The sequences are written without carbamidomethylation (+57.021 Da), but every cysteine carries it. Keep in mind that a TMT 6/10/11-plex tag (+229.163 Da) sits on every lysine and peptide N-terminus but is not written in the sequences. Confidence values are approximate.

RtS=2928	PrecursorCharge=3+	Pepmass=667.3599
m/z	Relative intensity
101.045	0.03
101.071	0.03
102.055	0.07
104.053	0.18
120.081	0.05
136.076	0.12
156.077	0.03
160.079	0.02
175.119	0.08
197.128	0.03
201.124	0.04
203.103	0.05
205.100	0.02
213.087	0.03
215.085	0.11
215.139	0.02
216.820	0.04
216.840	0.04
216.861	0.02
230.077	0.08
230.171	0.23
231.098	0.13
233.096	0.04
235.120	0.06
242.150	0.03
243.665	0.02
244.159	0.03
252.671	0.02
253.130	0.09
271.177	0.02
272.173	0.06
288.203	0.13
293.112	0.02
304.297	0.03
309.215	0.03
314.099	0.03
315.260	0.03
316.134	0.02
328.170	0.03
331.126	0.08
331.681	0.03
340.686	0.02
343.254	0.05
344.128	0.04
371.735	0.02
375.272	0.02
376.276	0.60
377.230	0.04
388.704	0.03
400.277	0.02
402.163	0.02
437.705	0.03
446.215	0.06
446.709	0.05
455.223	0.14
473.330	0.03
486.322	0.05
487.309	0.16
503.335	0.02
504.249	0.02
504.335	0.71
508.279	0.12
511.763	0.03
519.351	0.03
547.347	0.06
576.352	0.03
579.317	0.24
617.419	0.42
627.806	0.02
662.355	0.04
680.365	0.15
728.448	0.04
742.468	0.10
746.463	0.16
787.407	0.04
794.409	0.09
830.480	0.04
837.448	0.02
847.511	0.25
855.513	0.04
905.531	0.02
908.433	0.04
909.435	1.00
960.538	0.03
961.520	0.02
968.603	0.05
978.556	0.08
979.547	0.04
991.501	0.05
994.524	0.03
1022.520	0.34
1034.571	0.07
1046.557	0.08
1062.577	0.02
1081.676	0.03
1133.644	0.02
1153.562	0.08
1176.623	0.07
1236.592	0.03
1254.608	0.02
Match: FMATNDLMTELQK [confident]
Mods: only the fixed ones
Formula: C82[13C]8H148N18[15N]2O26S2
Error: +2.7 ppm
Bond coverage: 11 of 12
Protein's organism: Rattus norvegicus
Neutral mass: 1999.058 Da
Residues the ladder does not order: F1-M2
Identified fragments: 101.071 = Imm-Q | 102.055 = Imm-E | 104.053 = Imm-M | 120.081 = Imm-F | 203.103 = internal TE-CO | 205.100 = internal MT-CO | 213.087 = internal TE-H2O | 215.085 = internal MT-H2O | 230.077 = internal ND | 230.171 = whole tag | 231.098 = internal TE | 233.096 = internal MT | 242.150 = internal LQ | 244.159 = y2-NH3^2+ | 252.671 = y2^2+ | 309.215 = y3^2+ | 331.126 = internal TND | 376.276 = y1 | 402.163 = internal ATND | 486.322 = y2-H2O | 487.309 = y2-NH3 | 504.335 = y2 | 508.279 = b2 | 579.317 = b3 | 617.419 = y3 | 662.355 = b4-H2O | 680.365 = b4 | 728.448 = y4-H2O | 746.463 = y4 | 794.409 = b5 | 830.480 = y5-NH3 | 847.511 = y5 | 909.435 = b6 | 960.538 = y6-H2O | 961.520 = y6-NH3 | 978.556 = y6 | 994.524 = a7 | 1022.520 = b7 | 1153.562 = b8 | 1236.592 = b9-H2O | 1254.608 = b9

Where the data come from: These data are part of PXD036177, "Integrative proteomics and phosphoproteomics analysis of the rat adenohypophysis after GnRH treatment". This one is from Rattus norvegicus. The sample: material: adenohypophysis; multiplexed conditions: negative control and GnRH (gonadorelin) treated. Protein cleavage by trypsin. Spectra from Q Exactive HF, fragmentation method HCD.